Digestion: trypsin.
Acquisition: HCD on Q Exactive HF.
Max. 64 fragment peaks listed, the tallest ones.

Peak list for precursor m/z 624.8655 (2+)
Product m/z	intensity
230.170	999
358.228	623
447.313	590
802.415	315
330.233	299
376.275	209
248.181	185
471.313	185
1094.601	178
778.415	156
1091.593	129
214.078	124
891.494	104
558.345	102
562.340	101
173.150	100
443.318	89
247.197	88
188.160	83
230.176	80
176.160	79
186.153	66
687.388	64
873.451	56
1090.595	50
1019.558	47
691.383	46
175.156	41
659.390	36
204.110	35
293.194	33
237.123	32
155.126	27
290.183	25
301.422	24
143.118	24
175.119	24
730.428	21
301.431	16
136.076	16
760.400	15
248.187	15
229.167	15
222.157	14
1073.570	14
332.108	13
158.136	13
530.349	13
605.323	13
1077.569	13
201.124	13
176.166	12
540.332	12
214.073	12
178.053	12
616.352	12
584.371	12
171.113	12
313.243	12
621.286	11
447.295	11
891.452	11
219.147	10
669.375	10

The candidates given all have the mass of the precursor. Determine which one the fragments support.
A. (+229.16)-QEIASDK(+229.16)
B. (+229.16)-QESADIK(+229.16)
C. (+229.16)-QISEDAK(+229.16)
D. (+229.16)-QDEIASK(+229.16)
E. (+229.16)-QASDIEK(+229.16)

C. Matched ions (b and y): 4 for A, 4 for B, 12 for C, 4 for D and 4 for E.

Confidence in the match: secure
Ion assignments:
tag ion 230.170
b1 358.228
y2 447.313
b5 802.415
a1 330.233
y1 376.275
b2 471.313
y5 778.415
y6 891.494
b3 558.345
y3 562.340
a2 443.318
b4 687.388
b6 873.451
y4 691.383
a4 659.390
y5-H2O 760.400
int SED 332.108
a3 530.349
int IS 201.124
b3-H2O 540.332
parent-NH3^2 616.352
b4-H2O 669.375